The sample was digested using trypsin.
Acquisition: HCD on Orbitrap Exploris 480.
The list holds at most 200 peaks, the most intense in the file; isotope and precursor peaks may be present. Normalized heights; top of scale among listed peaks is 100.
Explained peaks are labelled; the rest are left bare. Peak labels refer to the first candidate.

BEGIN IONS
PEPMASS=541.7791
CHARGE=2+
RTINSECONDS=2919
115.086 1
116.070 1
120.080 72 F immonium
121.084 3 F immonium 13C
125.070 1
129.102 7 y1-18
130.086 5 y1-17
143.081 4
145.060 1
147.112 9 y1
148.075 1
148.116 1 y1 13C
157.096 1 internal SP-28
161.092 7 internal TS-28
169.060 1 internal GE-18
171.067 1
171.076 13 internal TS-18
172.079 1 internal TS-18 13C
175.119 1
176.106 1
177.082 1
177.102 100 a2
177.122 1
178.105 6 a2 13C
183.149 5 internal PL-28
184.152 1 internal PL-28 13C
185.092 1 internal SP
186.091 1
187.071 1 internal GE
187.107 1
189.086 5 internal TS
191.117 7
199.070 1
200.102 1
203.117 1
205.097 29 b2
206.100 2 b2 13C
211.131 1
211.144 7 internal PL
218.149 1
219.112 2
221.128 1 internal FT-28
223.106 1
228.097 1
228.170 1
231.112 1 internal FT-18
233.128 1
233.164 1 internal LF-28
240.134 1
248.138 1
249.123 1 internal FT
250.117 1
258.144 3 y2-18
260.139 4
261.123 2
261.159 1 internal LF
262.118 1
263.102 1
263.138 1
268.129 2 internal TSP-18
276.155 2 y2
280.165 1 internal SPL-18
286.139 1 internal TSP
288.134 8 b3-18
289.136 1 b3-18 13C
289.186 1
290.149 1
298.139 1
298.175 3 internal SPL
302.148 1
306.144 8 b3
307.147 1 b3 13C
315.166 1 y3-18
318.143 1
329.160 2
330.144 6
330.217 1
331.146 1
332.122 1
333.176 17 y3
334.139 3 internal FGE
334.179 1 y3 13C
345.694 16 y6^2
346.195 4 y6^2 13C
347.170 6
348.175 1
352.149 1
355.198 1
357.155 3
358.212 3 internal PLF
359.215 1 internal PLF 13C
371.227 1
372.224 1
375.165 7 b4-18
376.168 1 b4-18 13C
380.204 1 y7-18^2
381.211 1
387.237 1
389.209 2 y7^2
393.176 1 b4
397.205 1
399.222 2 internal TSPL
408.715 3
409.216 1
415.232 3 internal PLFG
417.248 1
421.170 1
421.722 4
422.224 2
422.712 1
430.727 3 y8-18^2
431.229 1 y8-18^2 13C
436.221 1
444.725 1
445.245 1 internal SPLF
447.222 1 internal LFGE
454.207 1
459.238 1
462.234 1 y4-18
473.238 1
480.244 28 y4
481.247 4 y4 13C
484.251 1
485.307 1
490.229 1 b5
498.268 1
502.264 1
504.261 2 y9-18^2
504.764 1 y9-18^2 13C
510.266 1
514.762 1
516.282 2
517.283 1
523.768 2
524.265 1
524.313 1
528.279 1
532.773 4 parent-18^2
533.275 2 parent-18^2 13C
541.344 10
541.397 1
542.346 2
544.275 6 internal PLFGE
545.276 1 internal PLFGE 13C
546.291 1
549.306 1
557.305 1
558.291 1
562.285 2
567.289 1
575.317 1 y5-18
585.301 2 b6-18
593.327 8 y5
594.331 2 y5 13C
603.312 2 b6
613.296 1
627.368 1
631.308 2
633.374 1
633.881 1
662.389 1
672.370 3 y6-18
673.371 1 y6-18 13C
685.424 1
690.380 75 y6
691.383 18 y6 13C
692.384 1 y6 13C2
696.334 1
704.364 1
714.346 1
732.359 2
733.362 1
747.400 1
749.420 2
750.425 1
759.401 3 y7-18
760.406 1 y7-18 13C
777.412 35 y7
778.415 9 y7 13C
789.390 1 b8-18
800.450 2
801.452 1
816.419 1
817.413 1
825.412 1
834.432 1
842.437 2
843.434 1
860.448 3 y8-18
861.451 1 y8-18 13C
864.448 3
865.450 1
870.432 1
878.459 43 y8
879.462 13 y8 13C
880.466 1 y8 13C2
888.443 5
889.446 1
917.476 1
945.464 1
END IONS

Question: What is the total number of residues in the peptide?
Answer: Peptide length = 10 residues.

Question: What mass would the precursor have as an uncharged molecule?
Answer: Mass (neutral) 1081.544 Da, computed as (m/z − 1.00728) × 2.

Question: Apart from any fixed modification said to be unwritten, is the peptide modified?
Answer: None.

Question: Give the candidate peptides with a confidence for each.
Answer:
* GFTSPLFGEK, 99%

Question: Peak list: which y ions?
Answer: y1, y2, y3, y4, y5, y6, y7 and y8.

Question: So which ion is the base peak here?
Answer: m/z: 177.102 | Ion: a2 | Description: the first 2 residues (GF), charge 1+, minus CO

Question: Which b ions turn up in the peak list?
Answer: b2, b3, b4, b5 and b6.